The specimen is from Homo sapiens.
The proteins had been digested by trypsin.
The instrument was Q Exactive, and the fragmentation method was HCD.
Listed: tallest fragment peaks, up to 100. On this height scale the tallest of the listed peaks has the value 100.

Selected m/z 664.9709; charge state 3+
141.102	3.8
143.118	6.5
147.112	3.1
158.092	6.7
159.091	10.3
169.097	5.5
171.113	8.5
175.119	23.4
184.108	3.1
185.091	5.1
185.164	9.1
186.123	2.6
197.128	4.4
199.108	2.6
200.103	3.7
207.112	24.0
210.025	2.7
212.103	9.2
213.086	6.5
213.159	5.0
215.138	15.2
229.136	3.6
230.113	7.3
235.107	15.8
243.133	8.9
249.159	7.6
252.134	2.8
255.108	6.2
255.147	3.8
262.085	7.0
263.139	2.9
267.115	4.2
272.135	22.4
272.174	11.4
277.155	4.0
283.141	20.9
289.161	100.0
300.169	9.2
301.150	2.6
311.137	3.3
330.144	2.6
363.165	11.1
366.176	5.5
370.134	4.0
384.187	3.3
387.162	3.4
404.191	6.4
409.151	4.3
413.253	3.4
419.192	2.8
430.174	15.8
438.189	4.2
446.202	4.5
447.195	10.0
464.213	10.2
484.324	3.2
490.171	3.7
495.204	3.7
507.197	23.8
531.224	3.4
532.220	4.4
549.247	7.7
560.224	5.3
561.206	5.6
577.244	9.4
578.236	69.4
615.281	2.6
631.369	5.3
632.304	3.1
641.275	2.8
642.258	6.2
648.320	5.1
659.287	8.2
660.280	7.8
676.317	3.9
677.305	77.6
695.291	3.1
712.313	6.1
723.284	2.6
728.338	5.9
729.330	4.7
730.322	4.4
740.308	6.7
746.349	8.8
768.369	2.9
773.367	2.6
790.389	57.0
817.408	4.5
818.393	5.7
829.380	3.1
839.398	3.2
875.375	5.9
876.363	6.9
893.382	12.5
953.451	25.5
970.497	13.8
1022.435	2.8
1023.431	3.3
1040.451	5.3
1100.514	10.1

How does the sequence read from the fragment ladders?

Neutral mass 1991.891 Da (precursor m/z 664.9709, 3+).

y series (read from the C-terminus; start 19.018, water plus a proton):
y1 175.119: +156.101 = R
y2 289.161: +114.042 = N
y3 404.191: +115.030 = D
y4 507.197: +103.006 = C
y5 578.236: +71.039 = A
y6 677.305: +99.069 = V
y7 790.389: +113.084 = L/I
y8 953.451: +163.062 = Y
y9 1100.514: +147.063 = F
Mass difference, last y ion to MH+: 892.38 = a gap of unknown composition

The b ions, taken from the N-terminus, build up from a proton (1.007):
b2 235.107: +234.100 = possibly A + Y, or F + S, or H + P (order not shown)
b3 363.165: +128.058 = Q
b4 464.213: +101.048 = T
b6 632.304: +168.091 = possibly A + P (order not shown)
b7 746.349: +114.045 = N
b8 893.382: +147.033 = M(+15.99)
b9 1040.451: +147.069 = F

These steps get as far as [234.100]QT[168.091]NM[Oxidation]FYLVACDNR, leaving the gaps open. Read L as L or I.

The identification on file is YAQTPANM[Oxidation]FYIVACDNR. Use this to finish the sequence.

234.100 Da is YA, whose residues add up to 234.100.
168.091 Da is PA, whose residues add up to 168.090.
Peptide mass: 1991.887 Da (calculated).

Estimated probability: 99%
Labelled peaks: 175.119 = y1 +R | 289.161 = y2 +N | 404.191 = y3 +D | 507.197 = y4 +C | 578.236 = y5 +A | 677.305 = y6 +V | 790.389 = y7 +I | 953.451 = y8 +Y | 1100.514 = y9 +F | 235.107 = b2 +YA | 363.165 = b3 +Q | 464.213 = b4 +T | 632.304 = b6 +PA | 746.349 = b7 +N | 893.382 = b8 +M[Oxidation] | 1040.451 = b9 +F | 158.092 = y1-NH3 | 272.135 = y2-NH3 | 387.162 = y3-NH3 | 490.171 = y4-NH3 | 560.224 = y5-H2O | 561.206 = y5-NH3 | 660.280 = y6-NH3 | 773.367 = y7-NH3 | 446.202 = b4-H2O | 615.281 = b6-NH3 | 728.338 = b7-H2O | 729.330 = b7-NH3 | 829.380 = b8-CH4SO | 875.375 = b8-H2O | 876.363 = b8-NH3 | 1022.435 = b9-H2O | 1023.431 = b9-NH3 | 207.112 = a2 | 659.287 = p-NH3^3 | 141.102 = internal-PA-CO | 143.118 = internal-VA-CO | 169.097 = internal-PA | 171.113 = internal-VA | 185.164 = internal-IV-CO | 199.108 = internal-TP | 200.103 = internal-AQ | 212.103 = internal-QT-H2O | 213.159 = internal-IV | 230.113 = internal-QT | 249.159 = internal-YI-CO | 262.085 = internal-NM[Oxidation] | 277.155 = internal-YI | 283.141 = internal-PAN | 301.150 = internal-AQT | 311.137 = internal-FY | 384.187 = internal-TPAN | 409.151 = internal-NM[Oxidation]F | 430.174 = internal-PANM[Oxidation] | 577.244 = internal-PANM[Oxidation]F | 740.308 = internal-PANM[Oxidation]FY